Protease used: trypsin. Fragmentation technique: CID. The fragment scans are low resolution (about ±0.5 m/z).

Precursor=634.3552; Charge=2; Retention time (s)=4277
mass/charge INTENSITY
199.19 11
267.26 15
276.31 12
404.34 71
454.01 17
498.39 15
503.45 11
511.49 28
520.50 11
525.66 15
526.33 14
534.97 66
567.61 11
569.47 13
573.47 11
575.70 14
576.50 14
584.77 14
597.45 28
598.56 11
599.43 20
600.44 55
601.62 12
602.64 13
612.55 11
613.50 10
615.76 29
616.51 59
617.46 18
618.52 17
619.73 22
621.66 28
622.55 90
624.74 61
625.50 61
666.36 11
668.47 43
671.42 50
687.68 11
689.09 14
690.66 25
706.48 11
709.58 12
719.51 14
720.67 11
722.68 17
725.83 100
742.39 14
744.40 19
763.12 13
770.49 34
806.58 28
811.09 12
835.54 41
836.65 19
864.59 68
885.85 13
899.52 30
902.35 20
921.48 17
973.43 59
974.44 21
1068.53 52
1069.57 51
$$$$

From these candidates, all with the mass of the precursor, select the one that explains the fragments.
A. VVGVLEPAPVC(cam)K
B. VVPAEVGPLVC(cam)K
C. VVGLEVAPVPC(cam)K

C
Per candidate, the matched b and y ions number 7 for A, 5 for B and 14 for C.

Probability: 99%
Ions assigned: 199.19 b2 | 404.34 y3 | 498.39 b5 | 503.45 y4 | 569.47 a6 | 597.45 b6 | 598.56 b6 M+1 | 600.44 y5 | 601.62 y5 M+1 | 625.50 prec-H2O^2 | 668.47 b7 | 671.42 y6 | 770.49 y7 | 864.59 b9 | 899.52 y8